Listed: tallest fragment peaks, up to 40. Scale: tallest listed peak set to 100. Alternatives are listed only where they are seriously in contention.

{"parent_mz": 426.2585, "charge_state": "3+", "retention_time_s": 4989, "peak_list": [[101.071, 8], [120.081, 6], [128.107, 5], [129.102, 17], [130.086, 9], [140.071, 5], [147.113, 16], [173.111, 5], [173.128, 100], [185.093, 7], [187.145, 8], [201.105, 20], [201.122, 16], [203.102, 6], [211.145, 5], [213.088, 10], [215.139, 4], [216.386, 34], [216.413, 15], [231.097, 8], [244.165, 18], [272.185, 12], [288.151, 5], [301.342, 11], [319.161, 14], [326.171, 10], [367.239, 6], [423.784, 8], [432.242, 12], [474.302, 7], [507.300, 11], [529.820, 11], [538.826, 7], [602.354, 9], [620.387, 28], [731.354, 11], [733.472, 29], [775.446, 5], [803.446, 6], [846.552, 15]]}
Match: TVETLLLRFGK
Estimated confidence: near certain, 99%
PTMs: none
Monoisotopic mass: 1275.7551 Da
Mass error: -1.1 ppm
Cleavages seen: 7 of 10
From protein: Complex I assembly factor ACAD9, mitochondrial (Acad9, Q8JZN5)
Taxon: Mus musculus
Measured neutral mass: 1275.754 Da
Order not fixed by the main ion series: T1-V2, R8-G10
Ions assigned:
| m/z | ion |
|---|---|
| 173.128 | a_2 |
| 733.472 | y_6 |
| 620.387 | y_5 |
| 129.102 | y_1-H2O |
| 201.122 | b_2 |
| 147.113 | y_1 |
| 846.552 | y_7 |
| 507.300 | y_4 |
| 529.820 | y_9-H2O^2 |
| 213.088 | ET-H2O internal |
| 130.086 | y_1-NH3 |
| 423.784 | y_7^2 |
| 231.097 | ET internal |
| 187.145 | TL-CO internal |
| 538.826 | y_9^2 |
| 474.302 | y_8^2 |
| 203.102 | ET-CO internal |
| 120.081 | immonium F |
| 367.239 | y_6^2 |
| 215.139 | TL internal |

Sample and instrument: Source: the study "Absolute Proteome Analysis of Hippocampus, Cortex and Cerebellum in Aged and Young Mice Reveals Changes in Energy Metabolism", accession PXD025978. Origin (species): Mus musculus. Recorded for this sample: strain: C57BL/10J; extract: SDS lysate, MED FASP LysC and trypsin digest. The sample was digested using trypsin. Fragmentation: HCD; instrument: Q Exactive HF.